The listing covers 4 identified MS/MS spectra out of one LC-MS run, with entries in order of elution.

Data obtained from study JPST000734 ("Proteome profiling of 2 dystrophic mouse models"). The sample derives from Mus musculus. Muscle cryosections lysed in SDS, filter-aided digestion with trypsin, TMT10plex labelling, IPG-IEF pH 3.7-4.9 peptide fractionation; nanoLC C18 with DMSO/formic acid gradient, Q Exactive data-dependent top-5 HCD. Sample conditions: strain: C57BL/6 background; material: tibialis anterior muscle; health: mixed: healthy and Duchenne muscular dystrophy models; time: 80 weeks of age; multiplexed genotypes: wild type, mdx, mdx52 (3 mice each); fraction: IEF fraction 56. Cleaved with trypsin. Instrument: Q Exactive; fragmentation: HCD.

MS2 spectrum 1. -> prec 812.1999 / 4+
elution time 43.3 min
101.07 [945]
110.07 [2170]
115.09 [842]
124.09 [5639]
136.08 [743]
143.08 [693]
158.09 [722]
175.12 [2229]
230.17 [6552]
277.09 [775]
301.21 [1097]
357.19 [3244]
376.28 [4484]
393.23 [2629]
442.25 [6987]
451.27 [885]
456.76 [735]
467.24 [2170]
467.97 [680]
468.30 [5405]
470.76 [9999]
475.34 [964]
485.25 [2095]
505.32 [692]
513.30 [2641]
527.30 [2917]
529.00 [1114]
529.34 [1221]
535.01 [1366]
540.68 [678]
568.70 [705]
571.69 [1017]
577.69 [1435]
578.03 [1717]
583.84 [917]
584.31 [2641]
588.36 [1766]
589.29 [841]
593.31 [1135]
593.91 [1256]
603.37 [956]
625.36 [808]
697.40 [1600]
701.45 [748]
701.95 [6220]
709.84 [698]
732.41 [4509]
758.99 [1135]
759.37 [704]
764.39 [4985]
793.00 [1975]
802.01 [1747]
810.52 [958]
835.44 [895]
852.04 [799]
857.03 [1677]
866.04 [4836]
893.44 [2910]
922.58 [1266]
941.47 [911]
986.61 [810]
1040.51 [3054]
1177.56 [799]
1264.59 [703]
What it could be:
1. (+229.16)-K(+229.16)K(+229.16)LETDISQIQGEM(+15.99)EDIVQE(-18.01)AR, 0.85
2. another sequence or form, 0.15
Fragment matches: 175.12 y(1)+; 357.19 y(3)+; 485.25 y(4)+; 584.31 y(5)+; 697.40 y(6)+; 941.47 y(8)+; 593.91 b(4)++; 701.95 b(6)++; 468.30 b(6)+++; 802.01 b(8)++; 535.01 b(8)+++; 866.04 b(9)++; 577.69 b(9)+++; 922.58 b(10)++; 986.61 b(11)++; 158.09 y(1)-NH3+; 467.24 y(4)-H2O+; 793.00 b(8)-H2O++; 857.03 b(9)-H2O++; 101.07 imm Q; 230.17 cleaved tag; 578.03 b(9)+++ M+1

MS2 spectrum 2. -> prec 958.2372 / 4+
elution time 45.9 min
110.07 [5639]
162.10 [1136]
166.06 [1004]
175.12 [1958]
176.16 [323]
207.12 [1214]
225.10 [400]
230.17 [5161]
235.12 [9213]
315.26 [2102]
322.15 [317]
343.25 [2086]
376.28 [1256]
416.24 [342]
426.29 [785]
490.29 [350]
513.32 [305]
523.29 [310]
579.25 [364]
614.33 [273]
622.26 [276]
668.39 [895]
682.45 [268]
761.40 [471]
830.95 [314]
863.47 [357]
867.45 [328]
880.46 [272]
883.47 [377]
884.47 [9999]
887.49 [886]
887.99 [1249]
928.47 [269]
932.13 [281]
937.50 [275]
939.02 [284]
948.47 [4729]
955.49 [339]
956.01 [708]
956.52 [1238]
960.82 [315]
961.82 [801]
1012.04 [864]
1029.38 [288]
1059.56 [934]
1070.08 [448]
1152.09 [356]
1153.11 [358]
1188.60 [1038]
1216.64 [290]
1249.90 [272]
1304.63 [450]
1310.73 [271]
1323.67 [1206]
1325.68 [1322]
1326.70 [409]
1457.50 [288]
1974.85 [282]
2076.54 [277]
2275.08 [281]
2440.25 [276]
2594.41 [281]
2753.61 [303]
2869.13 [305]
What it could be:
1. (+229.16)-IM(+15.99)QNTDPHSQEYVEHLK(+229.16)DEAQVC(+57.02)AIIER isolated at M+2, 0.90
Fragment matches: 175.12 y(1)+; 761.40 y(6)+; 1059.56 y(9)+; 1188.60 y(10)+; 830.95 y(12)++; 887.49 y(13)++; 956.01 y(14)++; 1070.08 y(16)++; 1323.67 y(20)++; 928.47 y(21)+++; 960.82 y(22)+++; 343.25 b(1)+; 490.29 b(2)+; 948.47 b(6)+; 1012.04 y(15)-NH3++; 426.29 b(2)-CH4SO+; 668.39 b(4)-CH4SO+; 884.47 b(6)-CH4SO+; 315.26 a(1)+; 322.15 int. PHS; 110.07 imm H; 230.17 cleaved tag; 887.99 y(13)++ M+1; 956.52 y(14)++ M+1

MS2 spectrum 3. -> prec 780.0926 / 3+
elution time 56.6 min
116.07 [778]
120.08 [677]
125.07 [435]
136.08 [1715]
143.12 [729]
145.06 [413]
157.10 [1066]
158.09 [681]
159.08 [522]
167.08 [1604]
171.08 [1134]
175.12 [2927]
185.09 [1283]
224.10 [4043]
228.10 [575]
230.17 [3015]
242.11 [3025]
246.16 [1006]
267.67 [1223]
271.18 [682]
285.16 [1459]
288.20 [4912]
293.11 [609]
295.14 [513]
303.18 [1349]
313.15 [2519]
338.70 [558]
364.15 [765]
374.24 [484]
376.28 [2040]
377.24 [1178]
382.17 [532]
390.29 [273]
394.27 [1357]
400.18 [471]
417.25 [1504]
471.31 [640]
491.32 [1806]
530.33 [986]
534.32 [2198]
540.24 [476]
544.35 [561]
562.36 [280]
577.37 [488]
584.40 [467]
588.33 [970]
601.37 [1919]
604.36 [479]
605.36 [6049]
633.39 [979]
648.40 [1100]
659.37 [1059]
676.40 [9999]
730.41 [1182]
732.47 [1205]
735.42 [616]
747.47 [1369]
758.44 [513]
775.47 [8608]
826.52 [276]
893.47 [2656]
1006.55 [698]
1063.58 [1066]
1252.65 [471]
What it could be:
1. (+229.16)-FR(+0.98)AAVPSGASTGIYEALELR, 0.90
Fragment matches: 175.12 y(1)+; 288.20 y(2)+; 417.25 y(3)+; 530.33 y(4)+; 601.37 y(5)+; 730.41 y(6)+; 893.47 y(7)+; 1006.55 y(8)+; 1063.58 y(9)+; 377.24 b(1)+; 534.32 b(2)+; 267.67 b(2)++; 605.36 b(3)+; 303.18 b(3)++; 676.40 b(4)+; 338.70 b(4)++; 775.47 b(5)+; 158.09 y(1)-NH3+; 271.18 y(2)-NH3+; 588.33 b(3)-NH3+; 659.37 b(4)-NH3+; 758.44 b(5)-NH3+; 577.37 a(3)+; 648.40 a(4)+; 747.47 a(5)+; 145.06 int. SG; 157.10 int. PS-CO; 159.08 int. AS; 167.08 int. PS-H2O; 185.09 int. PS; 224.10 int. PSG-H2O; 242.11 int. PSG; 293.11 int. YE; 313.15 int. PSGA; 364.15 int. YEA; 400.18 int. PSGAS; 120.08 imm F; 136.08 imm Y; 230.17 cleaved tag

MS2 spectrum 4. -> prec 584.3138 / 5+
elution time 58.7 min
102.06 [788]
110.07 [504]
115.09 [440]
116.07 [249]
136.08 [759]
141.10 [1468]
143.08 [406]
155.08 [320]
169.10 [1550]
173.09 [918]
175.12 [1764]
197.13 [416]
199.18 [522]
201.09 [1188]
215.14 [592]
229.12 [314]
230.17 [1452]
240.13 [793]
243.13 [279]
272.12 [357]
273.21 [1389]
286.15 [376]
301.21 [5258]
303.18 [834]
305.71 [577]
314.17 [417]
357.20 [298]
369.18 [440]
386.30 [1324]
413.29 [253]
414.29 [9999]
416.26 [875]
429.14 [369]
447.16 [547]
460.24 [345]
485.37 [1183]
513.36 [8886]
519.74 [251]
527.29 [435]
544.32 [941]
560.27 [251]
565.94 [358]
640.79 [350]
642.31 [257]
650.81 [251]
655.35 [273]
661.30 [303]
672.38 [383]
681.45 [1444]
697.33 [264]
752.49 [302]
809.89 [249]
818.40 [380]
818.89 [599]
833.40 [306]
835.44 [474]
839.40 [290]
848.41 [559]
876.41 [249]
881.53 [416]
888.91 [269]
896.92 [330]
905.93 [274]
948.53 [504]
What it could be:
1. (+229.16)-ALVPAAELLDSGVISHELYQQLQR with a calcium ion in place of two protons (+37.947 Da) (unlocalised), 0.90
Fragment matches: 175.12 y(1)+; 303.18 y(2)+; 416.26 y(3)+; 544.32 y(4)+; 672.38 y(5)+; 835.44 y(6)+; 948.53 y(7)+; 848.41 y(14)++; 565.94 y(14)+++; 905.93 y(15)++; 301.21 b(1)+; 414.29 b(2)+; 513.36 b(3)+; 681.45 b(5)+; 752.49 b(6)+; 881.53 b(7)+; 286.15 y(2)-NH3+; 527.29 y(4)-NH3+; 655.35 y(5)-NH3+; 661.30 y(10)-H2O++; 839.40 y(14)-H2O++; 896.92 y(15)-H2O++; 273.21 a(1)+; 386.30 a(2)+; 485.37 a(3)+; 115.09 int. AA-CO; 141.10 int. PA-CO; 143.08 int. AA; 169.10 int. PA; 173.09 int. AE-CO; 197.13 int. VP; 201.09 int. AE; 215.14 int. EL-CO; 229.12 int. LD; 240.13 int. PAA; 243.13 int. EL; 272.12 int. AAE; 314.17 int. AEL; 369.18 int. PAAE; 102.06 imm E; 110.07 imm H; 136.08 imm Y; 230.17 cleaved tag